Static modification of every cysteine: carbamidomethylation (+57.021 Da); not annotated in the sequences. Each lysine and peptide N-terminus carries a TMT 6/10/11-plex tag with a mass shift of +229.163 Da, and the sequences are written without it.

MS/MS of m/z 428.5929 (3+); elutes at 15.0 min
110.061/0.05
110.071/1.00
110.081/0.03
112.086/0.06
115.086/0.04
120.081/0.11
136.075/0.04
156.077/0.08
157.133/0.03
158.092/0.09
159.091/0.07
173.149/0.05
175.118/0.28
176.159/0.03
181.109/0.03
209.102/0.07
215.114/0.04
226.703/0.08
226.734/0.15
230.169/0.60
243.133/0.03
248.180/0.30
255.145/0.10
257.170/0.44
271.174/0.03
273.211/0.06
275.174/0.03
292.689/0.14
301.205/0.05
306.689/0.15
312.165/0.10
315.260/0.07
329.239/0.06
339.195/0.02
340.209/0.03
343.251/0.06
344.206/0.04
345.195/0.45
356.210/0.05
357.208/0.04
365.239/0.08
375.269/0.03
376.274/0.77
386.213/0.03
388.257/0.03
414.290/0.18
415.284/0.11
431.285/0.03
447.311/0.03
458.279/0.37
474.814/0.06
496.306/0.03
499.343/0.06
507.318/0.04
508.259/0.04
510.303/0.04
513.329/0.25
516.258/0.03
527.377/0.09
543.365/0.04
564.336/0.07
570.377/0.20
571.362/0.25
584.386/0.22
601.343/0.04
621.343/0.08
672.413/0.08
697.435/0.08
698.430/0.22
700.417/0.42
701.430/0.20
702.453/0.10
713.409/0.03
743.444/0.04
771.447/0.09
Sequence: DILEAHK (prob. 99%)
Elemental formula: C52[13C]8H100N12[15N]2O16
Monoisotopic mass: 1282.7651 Da
Precursor error: -6.4 ppm
Explained intensity: 56%
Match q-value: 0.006
Peak assignments: 110.071 [H immonium], 181.109 [int(AH-CO)], 209.102 [int(AH)], 230.169 [cleaved tag], 243.133 [int(LE)], 257.170 [y2++], 292.689 [y3++], 345.195 [b1+], 357.208 [y4++], 376.274 [y1+], 458.279 [b2+], 496.306 [y2-NH3+], 513.329 [y2+], 543.365 [a3+], 571.362 [b3+], 672.413 [a4+], 700.417 [b4+], 701.430 [b4+ M+1], 713.409 [y4+], 743.444 [a5+], 771.447 [b5+]

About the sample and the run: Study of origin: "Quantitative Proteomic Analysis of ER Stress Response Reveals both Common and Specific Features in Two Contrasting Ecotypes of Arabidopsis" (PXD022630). Source organism: Arabidopsis thaliana. Recorded for this sample: material: whole seedlings. Protein cleavage by trypsin. MS2 spectra: HCD, acquired on Q Exactive.